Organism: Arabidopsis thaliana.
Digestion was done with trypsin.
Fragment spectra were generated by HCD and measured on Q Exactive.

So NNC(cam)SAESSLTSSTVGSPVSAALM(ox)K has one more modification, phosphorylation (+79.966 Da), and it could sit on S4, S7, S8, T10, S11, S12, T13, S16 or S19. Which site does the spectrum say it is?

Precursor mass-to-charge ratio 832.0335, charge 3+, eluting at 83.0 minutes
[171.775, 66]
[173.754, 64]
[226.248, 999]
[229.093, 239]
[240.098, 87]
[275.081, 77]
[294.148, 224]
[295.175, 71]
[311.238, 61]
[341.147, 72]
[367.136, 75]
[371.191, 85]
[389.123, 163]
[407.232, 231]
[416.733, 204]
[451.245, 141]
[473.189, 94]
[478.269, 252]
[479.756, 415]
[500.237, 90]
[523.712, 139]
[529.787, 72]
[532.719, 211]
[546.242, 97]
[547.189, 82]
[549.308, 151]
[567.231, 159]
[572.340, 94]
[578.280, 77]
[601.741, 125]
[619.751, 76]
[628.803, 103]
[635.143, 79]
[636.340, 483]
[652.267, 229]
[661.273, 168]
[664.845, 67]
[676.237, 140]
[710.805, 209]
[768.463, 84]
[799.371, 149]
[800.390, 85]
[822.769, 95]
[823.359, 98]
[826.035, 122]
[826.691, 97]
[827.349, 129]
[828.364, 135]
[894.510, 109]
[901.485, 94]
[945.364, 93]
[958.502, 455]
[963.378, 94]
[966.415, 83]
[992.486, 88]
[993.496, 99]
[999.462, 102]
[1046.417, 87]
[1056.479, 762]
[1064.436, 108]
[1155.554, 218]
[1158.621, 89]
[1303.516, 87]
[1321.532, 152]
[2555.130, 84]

The residue carrying it is S16: NNC(cam)SAESSLTSSTVGS(ph)PVSAALM(ox)K. The ion evidence from y9 at 999.462, y10 at 1056.479 and y11 at 1155.554 matches a modified S16 and not a modification on T13. y8++ at 416.733 and y6 at 636.340 can be explained by S16 but not by S19. Localization to S16 is in line with y12++ at 628.803, y10 at 1056.479 and y11 at 1155.554; localization to S12 is not.

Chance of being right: 99%
Peak annotations:
- y2 +M(ox)K, 294.148
- y3 +L, 407.232
- y4 +A, 478.269
- y5 +A, 549.308
- y6 +S, 636.340
- y8++ +PV, 416.733
- y9 +S(ph), 999.462
- y9++, 500.237
- y10 +G, 1056.479
- y11 +V, 1155.554
- y11++, 578.280
- y12++ +T, 628.803
- b2 +NN, 229.093
- b3 +C(cam), 389.123
- b5 +SA, 547.189
- b6 +E, 676.237
- b9 +SSL, 963.378
- b10 +T, 1064.436
- y6-CH4SO, 572.340
- y8-CH4SO, 768.463
- y9-H3PO4, 901.485
- y9-H3PO4++, 451.245
- y10-H3PO4, 958.502
- y10-CH4SO, 992.486
- y10-H3PO4++, 479.756
- y12-H3PO4, 1158.621
- b9-H2O, 945.364
- b10-H2O, 1046.417
- b13-H2O, 1321.532
- precursor-H3PO4+++, 799.371
- precursor-H2O+++, 826.035
- internal-NC(cam), 275.081
- y10-CH4SO M+1, 993.496